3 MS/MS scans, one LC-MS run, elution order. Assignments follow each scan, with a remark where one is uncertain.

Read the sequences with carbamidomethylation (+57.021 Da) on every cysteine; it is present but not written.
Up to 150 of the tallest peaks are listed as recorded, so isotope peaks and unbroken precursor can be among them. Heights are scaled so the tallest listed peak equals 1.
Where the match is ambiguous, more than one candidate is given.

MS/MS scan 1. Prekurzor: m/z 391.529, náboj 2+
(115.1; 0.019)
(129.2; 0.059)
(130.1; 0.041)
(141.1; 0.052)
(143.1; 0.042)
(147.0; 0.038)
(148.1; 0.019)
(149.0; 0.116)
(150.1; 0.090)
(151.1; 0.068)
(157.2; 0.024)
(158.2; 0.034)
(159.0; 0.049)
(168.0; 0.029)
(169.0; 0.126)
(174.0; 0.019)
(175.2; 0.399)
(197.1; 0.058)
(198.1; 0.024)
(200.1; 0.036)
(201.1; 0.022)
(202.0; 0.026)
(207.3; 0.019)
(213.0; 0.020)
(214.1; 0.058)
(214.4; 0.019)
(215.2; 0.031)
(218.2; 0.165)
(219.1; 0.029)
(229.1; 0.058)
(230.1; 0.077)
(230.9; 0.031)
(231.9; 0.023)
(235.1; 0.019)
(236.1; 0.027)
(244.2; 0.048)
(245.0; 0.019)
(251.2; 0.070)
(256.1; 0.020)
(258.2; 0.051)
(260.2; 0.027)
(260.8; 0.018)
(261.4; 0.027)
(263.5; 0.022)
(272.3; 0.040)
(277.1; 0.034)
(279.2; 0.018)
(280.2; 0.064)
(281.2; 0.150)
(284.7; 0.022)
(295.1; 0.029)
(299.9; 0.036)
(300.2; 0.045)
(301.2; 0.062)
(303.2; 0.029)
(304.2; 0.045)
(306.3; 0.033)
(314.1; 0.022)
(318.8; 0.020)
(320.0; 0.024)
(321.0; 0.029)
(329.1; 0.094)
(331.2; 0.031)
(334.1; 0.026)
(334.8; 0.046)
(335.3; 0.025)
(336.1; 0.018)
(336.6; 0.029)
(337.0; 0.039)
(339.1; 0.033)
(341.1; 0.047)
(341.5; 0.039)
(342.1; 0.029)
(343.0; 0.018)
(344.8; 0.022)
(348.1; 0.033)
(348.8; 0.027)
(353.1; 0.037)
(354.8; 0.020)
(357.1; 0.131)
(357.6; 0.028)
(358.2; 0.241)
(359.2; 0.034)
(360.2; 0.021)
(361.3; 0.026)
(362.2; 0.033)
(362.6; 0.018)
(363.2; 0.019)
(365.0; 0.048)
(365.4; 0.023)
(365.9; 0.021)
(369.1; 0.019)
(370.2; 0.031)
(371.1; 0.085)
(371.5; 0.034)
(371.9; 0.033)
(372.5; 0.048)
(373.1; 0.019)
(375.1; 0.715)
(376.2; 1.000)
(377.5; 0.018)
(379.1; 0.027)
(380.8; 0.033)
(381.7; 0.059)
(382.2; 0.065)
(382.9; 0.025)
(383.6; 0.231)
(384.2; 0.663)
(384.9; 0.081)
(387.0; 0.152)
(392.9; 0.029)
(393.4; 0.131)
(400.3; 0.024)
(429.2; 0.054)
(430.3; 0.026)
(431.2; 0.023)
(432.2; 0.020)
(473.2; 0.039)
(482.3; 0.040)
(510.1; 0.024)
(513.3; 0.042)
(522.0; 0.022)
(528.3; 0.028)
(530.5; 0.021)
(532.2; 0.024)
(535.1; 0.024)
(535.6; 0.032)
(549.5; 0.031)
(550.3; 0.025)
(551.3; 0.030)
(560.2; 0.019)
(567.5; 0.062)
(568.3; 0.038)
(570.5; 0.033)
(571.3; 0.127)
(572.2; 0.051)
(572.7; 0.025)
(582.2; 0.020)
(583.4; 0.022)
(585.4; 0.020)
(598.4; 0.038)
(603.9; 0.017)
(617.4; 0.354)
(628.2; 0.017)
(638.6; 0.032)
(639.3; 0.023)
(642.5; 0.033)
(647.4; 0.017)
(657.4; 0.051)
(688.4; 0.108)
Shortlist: not identified

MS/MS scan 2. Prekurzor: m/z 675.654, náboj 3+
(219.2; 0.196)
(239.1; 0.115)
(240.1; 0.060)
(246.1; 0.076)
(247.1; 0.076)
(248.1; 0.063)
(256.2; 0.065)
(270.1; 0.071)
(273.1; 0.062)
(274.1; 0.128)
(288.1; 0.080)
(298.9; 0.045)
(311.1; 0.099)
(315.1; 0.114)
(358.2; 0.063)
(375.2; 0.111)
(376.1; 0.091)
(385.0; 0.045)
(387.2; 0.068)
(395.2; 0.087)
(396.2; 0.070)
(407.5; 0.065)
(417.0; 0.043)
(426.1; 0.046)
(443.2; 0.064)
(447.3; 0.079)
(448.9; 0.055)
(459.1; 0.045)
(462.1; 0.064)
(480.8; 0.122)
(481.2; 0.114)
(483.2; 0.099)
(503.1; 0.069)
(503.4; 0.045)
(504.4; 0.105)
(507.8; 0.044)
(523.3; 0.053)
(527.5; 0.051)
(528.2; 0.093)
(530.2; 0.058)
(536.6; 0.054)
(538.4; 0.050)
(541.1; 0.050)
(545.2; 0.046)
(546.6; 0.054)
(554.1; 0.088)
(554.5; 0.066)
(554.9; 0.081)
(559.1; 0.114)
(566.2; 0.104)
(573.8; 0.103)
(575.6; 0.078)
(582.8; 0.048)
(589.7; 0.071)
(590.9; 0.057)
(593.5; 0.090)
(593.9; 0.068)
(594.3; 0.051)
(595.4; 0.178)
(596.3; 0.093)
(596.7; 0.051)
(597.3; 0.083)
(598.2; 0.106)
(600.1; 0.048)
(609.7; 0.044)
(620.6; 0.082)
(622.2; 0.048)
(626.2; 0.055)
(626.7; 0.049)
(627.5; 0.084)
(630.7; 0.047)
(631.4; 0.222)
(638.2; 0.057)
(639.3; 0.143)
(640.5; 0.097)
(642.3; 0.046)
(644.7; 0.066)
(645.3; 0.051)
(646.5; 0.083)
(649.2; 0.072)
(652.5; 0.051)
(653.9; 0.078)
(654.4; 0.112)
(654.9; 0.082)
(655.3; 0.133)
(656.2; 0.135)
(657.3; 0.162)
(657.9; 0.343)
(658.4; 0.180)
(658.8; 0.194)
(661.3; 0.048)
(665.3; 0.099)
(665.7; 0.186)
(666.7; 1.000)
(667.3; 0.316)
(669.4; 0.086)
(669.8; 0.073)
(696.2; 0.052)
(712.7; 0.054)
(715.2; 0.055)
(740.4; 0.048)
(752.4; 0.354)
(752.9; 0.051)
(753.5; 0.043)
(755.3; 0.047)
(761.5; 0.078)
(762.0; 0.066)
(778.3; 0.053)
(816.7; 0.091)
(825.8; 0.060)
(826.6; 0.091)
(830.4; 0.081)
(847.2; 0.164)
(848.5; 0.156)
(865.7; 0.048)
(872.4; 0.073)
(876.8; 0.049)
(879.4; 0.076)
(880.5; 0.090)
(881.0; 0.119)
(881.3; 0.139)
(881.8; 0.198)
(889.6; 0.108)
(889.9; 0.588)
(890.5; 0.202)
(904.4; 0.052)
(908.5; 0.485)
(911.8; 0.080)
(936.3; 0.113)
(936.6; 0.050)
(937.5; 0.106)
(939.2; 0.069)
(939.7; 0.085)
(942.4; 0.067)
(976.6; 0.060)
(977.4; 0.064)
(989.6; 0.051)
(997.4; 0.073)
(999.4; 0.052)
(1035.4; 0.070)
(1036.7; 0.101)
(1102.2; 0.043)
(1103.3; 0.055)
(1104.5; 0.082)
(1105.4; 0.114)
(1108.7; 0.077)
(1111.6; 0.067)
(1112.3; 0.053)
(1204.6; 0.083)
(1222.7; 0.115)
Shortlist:
  M(+15.99)VQEAEEFQEEDKKIR 0.35
Interpreted peaks:
- y2, 288.1
- y14++, 889.9
- y15++, 939.7
- b2, 247.1
- b3, 375.2
- b4, 504.4
- y12-H2O++, 752.4

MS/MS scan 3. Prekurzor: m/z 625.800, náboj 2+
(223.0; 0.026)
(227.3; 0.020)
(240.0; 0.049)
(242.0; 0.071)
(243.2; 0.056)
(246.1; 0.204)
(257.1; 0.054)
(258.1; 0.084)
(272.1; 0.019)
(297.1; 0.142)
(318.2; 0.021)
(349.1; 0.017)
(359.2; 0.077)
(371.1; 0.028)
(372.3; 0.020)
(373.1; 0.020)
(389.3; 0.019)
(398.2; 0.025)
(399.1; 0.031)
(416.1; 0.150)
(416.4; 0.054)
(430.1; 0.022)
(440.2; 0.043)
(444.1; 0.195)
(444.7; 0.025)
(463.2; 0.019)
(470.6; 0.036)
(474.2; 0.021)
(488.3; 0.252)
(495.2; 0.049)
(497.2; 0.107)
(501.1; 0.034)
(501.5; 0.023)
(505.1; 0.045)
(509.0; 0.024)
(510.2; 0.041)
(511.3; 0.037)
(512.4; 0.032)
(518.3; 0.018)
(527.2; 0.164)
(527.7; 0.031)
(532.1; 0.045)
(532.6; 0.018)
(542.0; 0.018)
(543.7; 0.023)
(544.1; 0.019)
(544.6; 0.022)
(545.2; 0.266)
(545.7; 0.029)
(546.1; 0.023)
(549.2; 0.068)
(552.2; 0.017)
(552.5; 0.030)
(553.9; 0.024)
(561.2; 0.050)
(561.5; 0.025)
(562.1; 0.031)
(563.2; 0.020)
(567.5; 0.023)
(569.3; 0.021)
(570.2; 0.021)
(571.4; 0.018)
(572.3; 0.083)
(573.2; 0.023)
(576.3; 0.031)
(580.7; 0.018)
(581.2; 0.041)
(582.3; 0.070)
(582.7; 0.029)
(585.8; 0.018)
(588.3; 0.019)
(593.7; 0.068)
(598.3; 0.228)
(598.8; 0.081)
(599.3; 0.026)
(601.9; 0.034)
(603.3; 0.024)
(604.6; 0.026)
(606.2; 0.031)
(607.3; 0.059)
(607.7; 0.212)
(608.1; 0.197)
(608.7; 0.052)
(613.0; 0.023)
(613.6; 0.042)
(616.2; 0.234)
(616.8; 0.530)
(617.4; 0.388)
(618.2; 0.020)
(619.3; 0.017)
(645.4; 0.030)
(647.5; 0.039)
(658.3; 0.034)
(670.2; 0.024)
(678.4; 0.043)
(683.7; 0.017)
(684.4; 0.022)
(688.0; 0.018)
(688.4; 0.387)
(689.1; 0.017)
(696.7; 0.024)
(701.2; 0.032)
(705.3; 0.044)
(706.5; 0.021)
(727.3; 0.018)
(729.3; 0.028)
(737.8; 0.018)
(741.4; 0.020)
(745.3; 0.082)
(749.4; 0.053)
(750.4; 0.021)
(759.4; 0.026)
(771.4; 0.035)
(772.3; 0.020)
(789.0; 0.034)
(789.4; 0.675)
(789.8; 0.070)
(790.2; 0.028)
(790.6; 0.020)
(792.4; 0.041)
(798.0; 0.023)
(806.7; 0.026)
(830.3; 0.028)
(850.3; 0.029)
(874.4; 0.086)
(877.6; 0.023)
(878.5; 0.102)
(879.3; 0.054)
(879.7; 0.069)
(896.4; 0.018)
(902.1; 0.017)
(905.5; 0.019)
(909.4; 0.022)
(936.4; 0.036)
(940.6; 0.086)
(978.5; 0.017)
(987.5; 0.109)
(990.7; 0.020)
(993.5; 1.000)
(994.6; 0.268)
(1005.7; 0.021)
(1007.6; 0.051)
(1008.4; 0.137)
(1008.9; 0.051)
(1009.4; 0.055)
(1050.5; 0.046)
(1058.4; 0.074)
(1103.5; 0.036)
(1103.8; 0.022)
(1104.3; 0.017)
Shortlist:
  EQGFTAEELAR 0.99
Formula: C53H83N15O20
Protein: Carbohydrate kinase FGGY C-terminal domain-containing protein (AB1Y20_004797, A0AB34IXG6)
Species: Prymnesium parvum
Order taken from the database: E1-Q2, G3-F4, A10-R11
Interpreted peaks:
- y2, 246.1
- y3, 359.2
- y4, 488.3
- y5, 617.4
- y6, 688.4
- y7, 789.4
- y9, 993.5
- y9++, 497.2
- b2, 258.1
- y7-H2O, 771.4
- b3-H2O, 297.1
- b4-H2O, 444.1
- b5-H2O, 545.2
- b6-H2O, 616.2
- b7-H2O, 745.3
- b8-H2O, 874.4
- b9-H2O, 987.5
- precursor-H2O++, 616.8
- y5 M+1, 618.2
- y7-H2O M+1, 772.3
- y9 M+1, 994.6

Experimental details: Source species: Prymnesium parvum. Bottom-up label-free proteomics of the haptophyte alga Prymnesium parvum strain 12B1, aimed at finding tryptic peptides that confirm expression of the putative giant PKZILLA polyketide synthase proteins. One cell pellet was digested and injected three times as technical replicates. The sample: strain: 12B1; material: lyophilized cell pellet; extract: tryptic peptides (urea/SDS lysate). Proteolysis was carried out with trypsin. Peptides were fragmented with CID and the spectra were recorded on Orbitrap Fusion. MS2 resolution: low (0.5 m/z tolerance).